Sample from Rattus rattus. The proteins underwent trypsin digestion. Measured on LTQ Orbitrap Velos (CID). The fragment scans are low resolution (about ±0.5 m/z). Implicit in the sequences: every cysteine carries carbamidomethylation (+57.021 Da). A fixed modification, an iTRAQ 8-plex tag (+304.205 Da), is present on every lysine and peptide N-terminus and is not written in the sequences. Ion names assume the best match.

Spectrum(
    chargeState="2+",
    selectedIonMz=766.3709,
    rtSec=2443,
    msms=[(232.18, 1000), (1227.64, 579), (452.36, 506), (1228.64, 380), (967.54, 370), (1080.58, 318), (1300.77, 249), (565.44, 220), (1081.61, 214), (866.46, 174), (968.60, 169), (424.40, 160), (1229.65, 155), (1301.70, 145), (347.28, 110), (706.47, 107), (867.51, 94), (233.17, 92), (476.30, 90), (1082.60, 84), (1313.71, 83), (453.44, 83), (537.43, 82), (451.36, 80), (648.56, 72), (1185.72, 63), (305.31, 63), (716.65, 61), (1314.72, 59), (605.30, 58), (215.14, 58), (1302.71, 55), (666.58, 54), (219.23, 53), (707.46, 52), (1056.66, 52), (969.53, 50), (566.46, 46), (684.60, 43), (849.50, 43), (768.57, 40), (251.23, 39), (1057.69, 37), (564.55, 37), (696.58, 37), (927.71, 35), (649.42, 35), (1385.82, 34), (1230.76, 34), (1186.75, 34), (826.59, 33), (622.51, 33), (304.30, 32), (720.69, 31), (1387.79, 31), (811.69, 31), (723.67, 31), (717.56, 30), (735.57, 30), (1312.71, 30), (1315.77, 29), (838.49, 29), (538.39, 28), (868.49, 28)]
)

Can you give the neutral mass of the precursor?
It comes to 1530.727 Da, via (m/z − 1.00728) × 2.

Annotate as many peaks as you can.
- 232.18: y2 +GR
- 347.28: y3 +D
- 476.30: y4 +E
- 605.30: y5 +E
- 706.47: y6 +T
- 866.46: y7 +C
- 967.54: y8 +T
- 1080.58: y9 +L
- 452.36: b1 +F
- 565.44: b2 +L
- 666.58: b3 +T
- 826.59: b4 +C
- 927.71: b5 +T
- 1056.66: b6 +E
- 1185.72: b7 +E
- 1300.77: b8 +D
- 215.14: y2-NH3
- 849.50: y7-NH3
- 648.56: b3-H2O
- 424.40: a1
- 537.43: a2
- 453.44: b1 M+1
- 566.46: b2 M+1
- 649.42: b3-H2O M+1
- 707.46: y6 M+1
- 867.51: y7 M+1
- 968.60: y8 M+1
- 1057.69: b6 M+1
- 1081.61: y9 M+1
- 1186.75: b7 M+1
- 1301.70: b8 M+1

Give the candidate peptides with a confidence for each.
- FLTCTEEDGR - confident, 99%

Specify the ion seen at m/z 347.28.
The identity of the m/z 347.28 peak is y3: the last 3 residues (DGR), charge 1+.